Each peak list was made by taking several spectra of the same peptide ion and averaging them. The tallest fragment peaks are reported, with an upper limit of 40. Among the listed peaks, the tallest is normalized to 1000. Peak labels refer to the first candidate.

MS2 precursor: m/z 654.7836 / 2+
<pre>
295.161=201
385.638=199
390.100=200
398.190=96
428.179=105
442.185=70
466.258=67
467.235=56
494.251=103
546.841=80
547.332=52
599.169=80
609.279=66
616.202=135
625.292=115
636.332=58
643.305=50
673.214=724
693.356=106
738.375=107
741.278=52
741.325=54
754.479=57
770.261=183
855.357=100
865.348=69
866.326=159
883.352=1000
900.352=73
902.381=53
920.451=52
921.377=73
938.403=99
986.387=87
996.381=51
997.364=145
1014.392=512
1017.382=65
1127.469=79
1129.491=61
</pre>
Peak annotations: 883.352 (b8), 673.214 (b6), 1014.392 (b9), 295.161 (y2), 390.100 (b3), 770.261 (b7), 866.326 (b8-NH3), 997.364 (b9-NH3), 616.202 (b5), 625.292 (PEGPLM internal), 693.356 (y6), 494.251 (PEGPL internal), 855.357 (a8), 986.387 (a9), 599.169 (b5-NH3), 1127.469 (b10), 865.348 (b8-H2O), 636.332 (y5), 996.381 (b9-H2O)
Interpretation: NC[Carbamidomethyl]DPEGPLMLY
Match probability: 0.99
Mods: carbamidomethylation on C2
Chemical formula: C56H85N13O19S2
Share of listed intensity explained: 72%
Order not shown by the fragments: N1-D3, P4-E5

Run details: The material is from Zea mays. The peptide ions were fragmented by CID.